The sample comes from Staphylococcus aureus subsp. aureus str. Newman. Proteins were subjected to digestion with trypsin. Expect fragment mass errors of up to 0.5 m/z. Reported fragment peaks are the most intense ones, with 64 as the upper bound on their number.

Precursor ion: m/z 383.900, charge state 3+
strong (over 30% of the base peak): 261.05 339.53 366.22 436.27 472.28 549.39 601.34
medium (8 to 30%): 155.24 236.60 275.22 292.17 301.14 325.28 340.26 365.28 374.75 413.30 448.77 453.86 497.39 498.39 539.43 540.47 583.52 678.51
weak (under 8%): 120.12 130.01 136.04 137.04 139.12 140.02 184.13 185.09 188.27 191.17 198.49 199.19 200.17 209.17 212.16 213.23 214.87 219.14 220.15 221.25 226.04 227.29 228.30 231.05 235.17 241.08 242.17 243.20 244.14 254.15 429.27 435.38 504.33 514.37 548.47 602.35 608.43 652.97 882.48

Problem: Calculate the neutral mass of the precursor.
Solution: Result 1148.678 Da; calc: (m/z − 1.00728) × 3.

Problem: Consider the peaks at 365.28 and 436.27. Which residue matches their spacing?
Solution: Gap 70.99: alanine (A), residue mass 71.04.

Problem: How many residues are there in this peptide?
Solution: Its length is 10 residues.

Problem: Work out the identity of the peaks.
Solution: 120.12 (imm(F)), 155.24 (y1), 236.60 (y4++), 254.15 (y2), 275.22 (b5++), 292.17 (y5-H2O++), 301.14 (y5++), 325.28 (y3), 339.53 (b6++), 365.28 (b3), 413.30 (b7++), 436.27 (b4), 448.77 (b8++), 472.28 (y4), 498.39 (b9++ or y9-H2O++), 549.39 (b5), 601.34 (y5), 602.35 (y5 13C), 678.51 (b6), 882.48 (y8-H2O)

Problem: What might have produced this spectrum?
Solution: K(+8)IDAIEFAVK(+8) (prob. 99%)

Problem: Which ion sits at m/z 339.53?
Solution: m/z: 339.53 | Ion: b6++ | Description: the first 6 residues (KIDAIE), charge 2+